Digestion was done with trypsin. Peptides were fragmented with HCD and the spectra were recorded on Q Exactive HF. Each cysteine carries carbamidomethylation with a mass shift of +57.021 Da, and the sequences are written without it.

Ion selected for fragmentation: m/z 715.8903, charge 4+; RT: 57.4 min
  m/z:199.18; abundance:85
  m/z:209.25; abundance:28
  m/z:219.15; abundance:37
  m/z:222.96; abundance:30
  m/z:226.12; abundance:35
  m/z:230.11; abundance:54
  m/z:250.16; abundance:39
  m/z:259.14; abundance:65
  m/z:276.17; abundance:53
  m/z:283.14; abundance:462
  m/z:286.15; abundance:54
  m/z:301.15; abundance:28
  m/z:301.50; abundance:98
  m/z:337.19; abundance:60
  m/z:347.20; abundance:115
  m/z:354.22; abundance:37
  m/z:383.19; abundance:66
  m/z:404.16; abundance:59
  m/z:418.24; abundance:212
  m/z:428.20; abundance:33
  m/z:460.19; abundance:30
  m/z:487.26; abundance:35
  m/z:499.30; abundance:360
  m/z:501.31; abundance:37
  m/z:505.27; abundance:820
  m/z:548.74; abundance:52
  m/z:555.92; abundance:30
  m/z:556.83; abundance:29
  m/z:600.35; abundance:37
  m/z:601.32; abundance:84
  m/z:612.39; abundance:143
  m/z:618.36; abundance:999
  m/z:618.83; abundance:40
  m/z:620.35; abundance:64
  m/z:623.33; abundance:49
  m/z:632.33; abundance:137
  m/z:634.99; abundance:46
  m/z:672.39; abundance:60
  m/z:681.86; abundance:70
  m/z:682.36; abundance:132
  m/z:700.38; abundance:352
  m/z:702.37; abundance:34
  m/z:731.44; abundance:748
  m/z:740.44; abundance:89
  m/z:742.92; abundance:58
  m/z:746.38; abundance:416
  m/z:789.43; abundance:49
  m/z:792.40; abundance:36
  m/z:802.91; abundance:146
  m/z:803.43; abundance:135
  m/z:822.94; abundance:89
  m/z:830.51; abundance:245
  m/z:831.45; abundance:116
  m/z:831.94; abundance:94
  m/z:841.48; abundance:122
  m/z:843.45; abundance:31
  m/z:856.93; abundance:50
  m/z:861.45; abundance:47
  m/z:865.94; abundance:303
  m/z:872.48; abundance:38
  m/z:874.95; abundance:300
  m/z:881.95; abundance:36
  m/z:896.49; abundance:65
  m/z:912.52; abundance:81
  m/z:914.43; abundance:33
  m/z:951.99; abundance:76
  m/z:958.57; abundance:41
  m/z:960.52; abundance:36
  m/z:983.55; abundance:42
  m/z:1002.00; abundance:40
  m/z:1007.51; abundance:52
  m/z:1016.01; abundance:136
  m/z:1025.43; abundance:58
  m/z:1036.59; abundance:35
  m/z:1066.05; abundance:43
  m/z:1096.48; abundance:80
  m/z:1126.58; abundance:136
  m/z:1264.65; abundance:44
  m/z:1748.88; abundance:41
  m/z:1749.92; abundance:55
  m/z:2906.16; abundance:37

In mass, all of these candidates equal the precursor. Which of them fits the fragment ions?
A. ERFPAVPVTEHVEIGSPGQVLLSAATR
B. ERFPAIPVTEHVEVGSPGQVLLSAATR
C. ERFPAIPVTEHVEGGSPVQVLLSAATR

(A)
Match counts for b and y ions: 24 for A, 18 for B and 13 for C.

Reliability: very high, 99%
Fragment ions:
230.11,int. SAA
259.14,y2-NH3
276.17,y2
283.14,int. PGQ
286.15,b2
347.20,y3
418.24,y4
487.26,y5-H2O
499.30,y10-H2O++
505.27,y5
556.83,y11++
600.35,y12++
601.32,b5
618.36,y6
623.33,b11-H2O++
632.33,b11++
634.99,b18+++
672.39,a6
681.86,b12++
682.36,b6-H2O
700.38,b6
731.44,y7
746.38,b13++
802.91,b14++
822.94,b15-NH3++
830.51,y8
865.94,b16-H2O++
874.95,b16++
896.49,b8
951.99,b18++
958.57,y9
1007.51,b19-NH3++
1016.01,b19++
1126.58,b10
1748.88,b16